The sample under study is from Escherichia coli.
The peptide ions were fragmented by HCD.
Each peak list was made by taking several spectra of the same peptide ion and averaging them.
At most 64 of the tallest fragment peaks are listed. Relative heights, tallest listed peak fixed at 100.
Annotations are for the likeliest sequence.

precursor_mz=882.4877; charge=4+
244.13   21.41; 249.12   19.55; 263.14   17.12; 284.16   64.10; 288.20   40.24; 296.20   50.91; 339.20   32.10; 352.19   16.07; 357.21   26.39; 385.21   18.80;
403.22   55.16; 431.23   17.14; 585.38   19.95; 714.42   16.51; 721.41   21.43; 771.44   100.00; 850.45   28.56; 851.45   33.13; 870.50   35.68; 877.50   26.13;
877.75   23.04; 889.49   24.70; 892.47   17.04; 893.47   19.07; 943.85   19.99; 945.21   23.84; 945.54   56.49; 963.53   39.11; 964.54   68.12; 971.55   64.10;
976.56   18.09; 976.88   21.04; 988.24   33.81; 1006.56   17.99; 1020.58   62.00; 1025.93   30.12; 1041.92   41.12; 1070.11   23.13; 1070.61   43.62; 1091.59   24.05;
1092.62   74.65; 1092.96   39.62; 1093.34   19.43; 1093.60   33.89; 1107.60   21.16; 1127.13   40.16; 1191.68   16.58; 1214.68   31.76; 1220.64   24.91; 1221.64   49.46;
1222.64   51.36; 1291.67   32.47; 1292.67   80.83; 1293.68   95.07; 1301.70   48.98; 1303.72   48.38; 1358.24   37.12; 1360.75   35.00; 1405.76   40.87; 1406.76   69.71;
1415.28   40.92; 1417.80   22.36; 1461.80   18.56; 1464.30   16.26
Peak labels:
244.13  int(GSV)
284.16  b3-H2O
288.20  y2
296.20  int(PVV)
357.21  int(VTVG)
385.21  b4-H2O
403.22  b4
585.38  y5
714.42  y6
771.44  y7
870.50  y8
943.85  y26³⁺
971.55  y9
976.88  y27³⁺
1070.61  y10
1214.68  y12
1220.64  b23-NH3²⁺
1301.70  y13
1406.76  y26-NH3²⁺
1415.28  y26²⁺
ID: STLTPVVISN(deam)MDEIKELIKLSGSVTVGETPVIR (fairly confident, 90%)
Chemical formula: C155H268N38O52S; Monoisotopic mass: 3525.9216 Da; Bonds covered: 12 of 32; Protein's organism: Escherichia coli; Order taken from the database: S1-T4, P5-V6, I8-L20, G22-S23, T29-V31, I32-R33